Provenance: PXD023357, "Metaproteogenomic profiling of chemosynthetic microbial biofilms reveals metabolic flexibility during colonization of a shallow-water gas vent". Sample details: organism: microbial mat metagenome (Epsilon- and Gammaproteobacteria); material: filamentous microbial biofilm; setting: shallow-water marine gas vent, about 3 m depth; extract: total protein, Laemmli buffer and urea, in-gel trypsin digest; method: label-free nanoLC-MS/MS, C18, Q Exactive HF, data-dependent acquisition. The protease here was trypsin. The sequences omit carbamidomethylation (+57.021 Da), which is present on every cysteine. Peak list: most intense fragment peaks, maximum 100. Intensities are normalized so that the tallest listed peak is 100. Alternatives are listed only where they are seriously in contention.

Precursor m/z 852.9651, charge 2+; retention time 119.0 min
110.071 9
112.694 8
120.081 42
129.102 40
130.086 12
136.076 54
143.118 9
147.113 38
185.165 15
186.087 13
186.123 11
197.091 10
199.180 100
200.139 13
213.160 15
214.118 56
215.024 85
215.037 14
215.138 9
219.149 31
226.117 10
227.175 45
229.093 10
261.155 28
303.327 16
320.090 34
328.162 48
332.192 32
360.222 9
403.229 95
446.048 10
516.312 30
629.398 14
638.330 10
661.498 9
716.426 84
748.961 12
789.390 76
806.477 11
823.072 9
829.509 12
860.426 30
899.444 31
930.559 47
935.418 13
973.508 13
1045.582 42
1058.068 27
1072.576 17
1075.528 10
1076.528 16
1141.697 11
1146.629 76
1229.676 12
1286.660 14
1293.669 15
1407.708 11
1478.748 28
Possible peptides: {"LIANM(+15.99)TDTISLIAGQK": "firm, 99%"}
Modifications: oxidation on M5; Chemical formula: C73H129N19O25S; Calculated monoisotopic mass: 1703.9128 Da; Mass error: +1.7 ppm; Matched intensity: 49%; Bonds covered: 13 of 15; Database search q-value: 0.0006; Residues the ladder does not order: G14-Q15
Ion assignments:
199.180,a2+
403.229,y4+
716.426,y7+
1146.629,y11+
930.559,y9+
227.175,b2+
1045.582,y10+
129.102,y1-H2O+
147.113,y1+
332.192,y3+
516.312,y5+
1478.748,y14+
1076.528,b10+
1293.669,y12+
629.398,y6+
186.087,int AN
130.086,y1-NH3+
829.509,y8+
1229.676,y12-CH4SO+
1407.708,y13+
638.330,y12-H2O++
215.138,int TI